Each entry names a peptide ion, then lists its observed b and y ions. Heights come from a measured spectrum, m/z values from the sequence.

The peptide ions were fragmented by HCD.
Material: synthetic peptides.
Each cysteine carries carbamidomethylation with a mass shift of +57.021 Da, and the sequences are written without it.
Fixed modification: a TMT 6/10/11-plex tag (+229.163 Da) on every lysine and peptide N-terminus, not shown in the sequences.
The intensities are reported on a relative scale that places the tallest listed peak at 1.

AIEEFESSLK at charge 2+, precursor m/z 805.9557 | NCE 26
301.207  0.92 "b(1)"
376.276  1.00 "y(1)"
414.291  0.80 "b(2)"
489.360  0.25 "y(2)"
543.334  0.79 "b(3)"
576.392  0.34 "y(3)"
663.424  0.85 "y(4)"
672.377  0.74 "b(4)"
792.466  0.46 "y(5)"
819.445  0.45 "b(5)"
939.535  0.69 "y(6)"
948.488  0.67 "b(6)"
1035.520  0.23 "b(7)"
1068.578  0.55 "y(7)"
1122.552  0.26 "b(8)"
1197.620  0.80 "y(8)"
1235.636  0.24 "b(9)"
1310.704  0.52 "y(9)"

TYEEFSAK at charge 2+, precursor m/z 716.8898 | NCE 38
331.218  0.82 "b(1)"
376.276  1.00 "y(1)"
447.313  0.52 "y(2)"
494.281  0.27 "b(2)"
534.345  0.63 "y(3)"
623.324  0.64 "b(3)"
681.413  0.65 "y(4)"
752.366  0.78 "b(4)"
810.456  0.34 "y(5)"
899.435  0.35 "b(5)"
939.498  0.22 "y(6)"
986.467  0.31 "b(6)"
1057.504  0.19 "b(7)"
1102.562  0.34 "y(7)"

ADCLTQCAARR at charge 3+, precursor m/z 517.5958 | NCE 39
166.114  0.01 "y(2)++"
175.119  0.87 "y(1)"
201.632  0.03 "y(3)++"
237.151  0.07 "y(4)++"
301.207  0.09 "b(1)"
317.166  0.08 "y(5)++"
381.195  0.09 "y(6)++"
402.257  0.05 "y(3)"
416.234  0.50 "b(2)"
431.719  0.08 "y(7)++"
473.294  0.08 "y(4)"
488.261  0.04 "y(8)++"
568.277  0.65 "y(9)++"
576.265  1.00 "b(3)"
625.790  0.16 "y(10)++"
633.325  0.13 "y(5)"
688.834  0.31 "b(10)++"
689.349  0.56 "b(4)"
761.384  0.05 "y(6)"
790.397  0.18 "b(5)"
862.431  0.02 "y(7)"
918.455  0.05 "b(6)"

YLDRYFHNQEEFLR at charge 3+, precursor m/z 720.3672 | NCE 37
175.119  1.00 "y(1)"
288.203  0.06 "y(2)"
389.226  0.13 "b(4)++"
393.234  0.15 "b(1)"
435.271  0.23 "y(3)"
506.318  0.11 "b(2)"
536.762  0.14 "y(8)++"
544.292  0.04 "b(6)++"
564.314  0.20 "y(4)"
610.296  0.03 "y(9)++"
612.822  0.15 "b(7)++"
621.345  0.35 "b(3)"
669.843  0.18 "b(8)++"
693.357  0.09 "y(5)"
733.873  0.14 "b(9)++"
769.879  0.27 "y(11)++"
798.394  0.23 "b(10)++"
821.415  0.14 "y(6)"
862.915  0.43 "b(11)++"
883.934  0.06 "y(13)++"
935.458  0.29 "y(7)"
936.449  0.18 "b(12)++"
992.991  0.09 "b(13)++"
1072.517  0.14 "y(8)"
1219.585  0.07 "y(9)"
1382.649  0.03 "y(10)"

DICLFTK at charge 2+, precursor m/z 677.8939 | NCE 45
345.197  0.15 "b(1)"
376.276  1.00 "y(1)"
458.281  0.03 "b(2)"
477.323  0.03 "y(2)"
618.312  0.06 "b(3)"
624.392  0.02 "y(3)"
731.396  0.02 "b(4)"

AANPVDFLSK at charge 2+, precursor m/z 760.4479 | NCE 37
301.207  0.54 "b(1)"
372.244  0.53 "b(2)"
376.276  0.30 "y(1)"
463.308  0.48 "y(2)"
486.287  1.00 "b(3)"
517.808  0.02 "y(7)++"
576.392  0.23 "y(3)"
583.340  0.12 "b(4)"
682.409  0.17 "b(5)"
723.460  0.64 "y(4)"
797.435  0.70 "b(6)"
838.487  0.32 "y(5)"
937.556  0.09 "y(6)"
944.504  0.20 "b(7)"
1034.608  0.59 "y(7)"
1057.588  0.13 "b(8)"
1144.620  0.05 "b(9)"
1148.651  0.13 "y(8)"
1219.688  0.13 "y(9)"

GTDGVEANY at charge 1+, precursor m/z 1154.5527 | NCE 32
287.192  0.06 "b(1)"
296.124  0.01 "y(2)"
388.239  0.09 "b(2)"
503.266  1.00 "b(3)"
560.288  0.33 "b(4)"
659.356  0.42 "b(5)"
788.399  0.76 "b(6)"
859.436  0.34 "b(7)"
973.479  0.30 "b(8)"

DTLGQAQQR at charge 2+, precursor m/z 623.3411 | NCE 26
175.119  0.69 "y(1)"
345.197  0.97 "b(1)"
446.245  0.23 "b(2)"
559.329  0.52 "b(3)"
616.350  0.17 "b(4)"
687.353  0.59 "y(6)"
744.409  0.53 "b(5)"
800.437  0.31 "y(7)"
815.446  0.59 "b(6)"
901.485  1.00 "y(8)"
943.505  0.59 "b(7)"
1071.563  0.57 "b(8)"

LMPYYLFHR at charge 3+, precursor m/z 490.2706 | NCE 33
156.593  0.02 "y(2)++"
175.119  0.17 "y(1)"
230.127  0.04 "y(3)++"
286.669  0.08 "y(4)++"
312.178  0.15 "y(2)"
343.254  0.26 "b(1)"
368.200  0.07 "y(5)++"
459.246  0.56 "y(3)"
474.295  1.00 "b(2)"
498.259  0.02 "y(7)++"
571.348  0.04 "b(3)"
572.330  0.55 "y(4)"
734.411  0.54 "b(4)"
735.394  0.58 "y(5)"
897.474  0.18 "b(5)"
898.457  0.16 "y(6)"
995.510  0.03 "y(7)"
1010.558  0.01 "b(6)"

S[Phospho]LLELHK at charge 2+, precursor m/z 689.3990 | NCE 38
376.276  1.00 "y(1)"
378.234  0.03 "y(4)++"
397.169  0.24 "b(1)"
434.776  0.02 "y(5)++"
491.318  0.01 "y(6)++"
510.253  0.02 "b(2)"
513.335  0.69 "y(2)"
623.337  0.05 "b(3)"
626.419  0.51 "y(3)"
752.379  0.07 "b(4)"
755.461  0.15 "y(4)"
865.463  0.02 "b(5)"
868.545  0.11 "y(5)"
981.629  0.07 "y(6)"

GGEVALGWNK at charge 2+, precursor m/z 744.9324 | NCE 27
376.276  0.50 "y(1)"
473.256  1.00 "b(3)"
490.319  0.50 "y(2)"
572.324  0.50 "b(4)"
643.361  1.00 "b(5)"
733.419  1.00 "y(4)"
756.445  0.50 "b(6)"